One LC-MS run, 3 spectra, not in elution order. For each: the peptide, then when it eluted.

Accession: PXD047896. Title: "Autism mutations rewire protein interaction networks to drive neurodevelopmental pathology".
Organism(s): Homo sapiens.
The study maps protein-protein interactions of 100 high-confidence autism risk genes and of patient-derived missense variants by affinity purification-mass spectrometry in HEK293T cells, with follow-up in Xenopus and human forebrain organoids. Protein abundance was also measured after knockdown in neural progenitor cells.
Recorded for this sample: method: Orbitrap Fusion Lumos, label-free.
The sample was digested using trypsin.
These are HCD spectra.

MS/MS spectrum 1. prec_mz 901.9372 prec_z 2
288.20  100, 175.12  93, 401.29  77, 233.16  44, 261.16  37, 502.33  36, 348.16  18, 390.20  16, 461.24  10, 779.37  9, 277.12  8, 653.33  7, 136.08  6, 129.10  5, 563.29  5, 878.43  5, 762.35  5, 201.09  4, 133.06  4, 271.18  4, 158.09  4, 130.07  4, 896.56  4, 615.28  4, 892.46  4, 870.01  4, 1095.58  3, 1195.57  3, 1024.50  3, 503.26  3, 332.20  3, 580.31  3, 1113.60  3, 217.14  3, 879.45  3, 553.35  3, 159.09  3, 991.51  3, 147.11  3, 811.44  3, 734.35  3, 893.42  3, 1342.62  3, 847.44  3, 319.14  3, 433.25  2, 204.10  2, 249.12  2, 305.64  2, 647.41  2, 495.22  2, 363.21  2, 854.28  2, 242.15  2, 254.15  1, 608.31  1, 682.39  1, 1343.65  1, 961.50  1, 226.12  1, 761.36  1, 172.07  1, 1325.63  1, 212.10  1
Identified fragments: y1-NH3 (158.09), GN internal (172.07), y1 (175.12), EA internal (201.09), a2 (233.16), FE-CO internal (249.12), b2 (261.16), y2-NH3 (271.18), FE internal (277.12), y2 (288.20), FGN internal (319.14), FEA internal (348.16), b3 (390.20), y3 (401.29), a4 (433.25), b4 (461.24), FEAF internal (495.22), y4 (502.33), a5 (580.31), b5 (608.31), y5 (653.33), b7-H2O (761.36), b7-NH3 (762.35), b7 (779.37), b8 (892.46), precursor-NH3²⁺ (893.42), y8 (1024.50), y10 (1195.57), y11 (1342.62)
Proposed peptide: LFEAFGNIEEC(triox)TILR (prob. 0.90)
RT: 59.3 min

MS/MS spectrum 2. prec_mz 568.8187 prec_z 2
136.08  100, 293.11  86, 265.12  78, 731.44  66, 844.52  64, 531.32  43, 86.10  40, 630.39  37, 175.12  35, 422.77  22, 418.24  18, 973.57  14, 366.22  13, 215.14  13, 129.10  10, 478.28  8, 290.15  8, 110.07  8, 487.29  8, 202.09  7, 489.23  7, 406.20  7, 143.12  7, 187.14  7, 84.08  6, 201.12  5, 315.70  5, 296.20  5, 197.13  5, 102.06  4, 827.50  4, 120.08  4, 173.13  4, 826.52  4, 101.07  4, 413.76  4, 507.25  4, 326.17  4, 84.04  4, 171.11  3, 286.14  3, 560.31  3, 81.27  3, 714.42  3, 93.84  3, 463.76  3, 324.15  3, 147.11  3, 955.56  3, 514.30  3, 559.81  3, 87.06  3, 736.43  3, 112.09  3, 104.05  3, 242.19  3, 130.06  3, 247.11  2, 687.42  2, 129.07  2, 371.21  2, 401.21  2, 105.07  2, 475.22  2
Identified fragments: immonium E-H2O (84.04), immonium K-NH3 (84.08), immonium L/I (86.10), immonium E (102.06), immonium R-NH3 (112.09), immonium Y (136.08), TV-CO internal (173.13), y1 (175.12), LT-CO internal (187.14), LT-H2O internal (197.13), TV internal (201.12), LT internal (215.14), LK internal (242.19), a2 (265.12), y2 (290.15), b2 (293.11), y5²⁺ (315.70), y6²⁺ (366.22), y3-NH3 (401.21), b3 (406.20), y7-H2O²⁺ (413.76), y3 (418.24), y7²⁺ (422.77), y8-H2O²⁺ (478.28), y8²⁺ (487.29), b4-H2O (489.23), b4 (507.25), y4-NH3 (514.30), y4 (531.32), precursor-H2O²⁺ (559.81), precursor-H2O²⁺ 13C (560.31), y5 (630.39), y6-NH3 (714.42), y6 (731.44), y7-H2O (826.52), y7-NH3 (827.50), y7 (844.52), y8-H2O (955.56), y8 (973.57)
Proposed peptide: YELTVLKDR (prob. 0.99)
RT: 32.7 min

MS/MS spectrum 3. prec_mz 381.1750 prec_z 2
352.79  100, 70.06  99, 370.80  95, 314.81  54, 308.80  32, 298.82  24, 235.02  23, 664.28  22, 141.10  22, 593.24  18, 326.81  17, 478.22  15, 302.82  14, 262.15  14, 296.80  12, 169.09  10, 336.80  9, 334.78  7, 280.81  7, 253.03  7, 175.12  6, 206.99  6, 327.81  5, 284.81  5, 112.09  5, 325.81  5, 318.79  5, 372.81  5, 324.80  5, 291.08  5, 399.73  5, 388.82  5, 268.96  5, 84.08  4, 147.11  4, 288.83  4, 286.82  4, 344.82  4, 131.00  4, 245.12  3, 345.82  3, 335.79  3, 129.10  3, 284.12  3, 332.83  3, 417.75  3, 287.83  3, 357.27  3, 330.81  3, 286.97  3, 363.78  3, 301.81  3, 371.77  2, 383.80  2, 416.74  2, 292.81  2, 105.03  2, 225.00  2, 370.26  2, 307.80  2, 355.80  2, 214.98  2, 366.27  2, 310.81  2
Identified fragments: immonium P (70.06), immonium R-NH3 (112.09), a2 (141.10), b2 (169.09), y1 (175.12), y2-NH3 (245.12), y2 (262.15), b3 (284.12), y4 (478.22), y5 (593.24), y6 (664.28)
Proposed peptide: PADSESR (prob. 0.95)
RT: 0.0 min